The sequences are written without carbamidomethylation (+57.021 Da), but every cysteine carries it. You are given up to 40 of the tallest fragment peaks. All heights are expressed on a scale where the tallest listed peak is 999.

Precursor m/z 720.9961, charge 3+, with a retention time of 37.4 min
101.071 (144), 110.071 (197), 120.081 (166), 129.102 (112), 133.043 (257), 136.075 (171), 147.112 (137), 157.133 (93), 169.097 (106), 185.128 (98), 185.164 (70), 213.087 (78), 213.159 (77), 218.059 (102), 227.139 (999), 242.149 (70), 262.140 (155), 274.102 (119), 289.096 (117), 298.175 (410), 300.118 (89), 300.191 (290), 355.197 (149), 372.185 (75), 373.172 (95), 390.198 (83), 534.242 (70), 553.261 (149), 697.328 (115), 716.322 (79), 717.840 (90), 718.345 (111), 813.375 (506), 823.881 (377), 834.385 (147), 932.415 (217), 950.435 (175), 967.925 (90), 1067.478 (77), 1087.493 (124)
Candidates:
* [Acetyl]-ALAGCPDSFLHHPYYQDK - 99%
Calculated monoisotopic mass: 2159.9735 Da
Precursor mass error: -3.2 ppm
Matched intensity: 86%
Source protein: Growth factor receptor-bound protein 10 (GRB10, Q13322)
Location: 2-19
Precursor neutral mass: 2159.966 Da
Matched peaks: 101.071 immonium Q, 110.071 immonium H, 120.081 immonium F, 129.102 y1-H2O, 133.043 immonium C(cam), 136.075 immonium Y, 147.112 y1, 157.133 int. LA-CO, 185.128 int. LA, 213.087 int. PD, 218.059 int. GC, 227.139 b2, 242.149 int. LAG, 262.140 y2, 289.096 int. AGC, 298.175 b3, 300.118 int. PDS, 355.197 b4, 372.185 y3-H2O, 373.172 y3-NH3, 390.198 y3, 553.261 y4, 697.328 int. PDSFLH, 716.322 y5, 717.840 y11++, 718.345 y11++ isotope, 813.375 y6, 823.881 y13++, 932.415 y15++, 950.435 y7, 967.925 y16++, 1087.493 y8

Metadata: The sample under study is from Homo sapiens. Which fragmentation method? HCD.